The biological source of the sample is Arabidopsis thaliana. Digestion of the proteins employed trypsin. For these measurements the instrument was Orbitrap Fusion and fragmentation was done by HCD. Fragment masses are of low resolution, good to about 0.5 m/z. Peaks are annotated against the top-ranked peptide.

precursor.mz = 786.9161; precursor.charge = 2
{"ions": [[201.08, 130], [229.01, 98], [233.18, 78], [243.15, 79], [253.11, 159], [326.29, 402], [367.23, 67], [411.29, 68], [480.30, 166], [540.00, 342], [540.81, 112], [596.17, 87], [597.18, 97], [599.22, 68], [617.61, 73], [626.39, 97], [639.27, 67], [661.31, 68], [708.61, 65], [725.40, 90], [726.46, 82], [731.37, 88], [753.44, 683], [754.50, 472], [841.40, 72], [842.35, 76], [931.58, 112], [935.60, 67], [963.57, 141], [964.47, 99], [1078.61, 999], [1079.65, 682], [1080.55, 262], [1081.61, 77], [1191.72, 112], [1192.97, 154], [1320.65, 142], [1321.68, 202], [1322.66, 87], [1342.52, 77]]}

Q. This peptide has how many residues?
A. Peptide length = 14 residues.

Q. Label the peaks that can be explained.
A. 253.11 = y2; 367.23 = b3; 480.30 = b4; 753.44 = b7; 963.57 = b9; 1078.61 = b10; 540.00 = b10^2+; 1191.72 = b11; 1320.65 = b12; 725.40 = a7; 935.60 = a9; 964.47 = b9 M+1; 1079.65 = b10 M+1

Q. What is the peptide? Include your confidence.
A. RPIISGEPLDIEAY (confidence 99%)

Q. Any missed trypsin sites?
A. None present.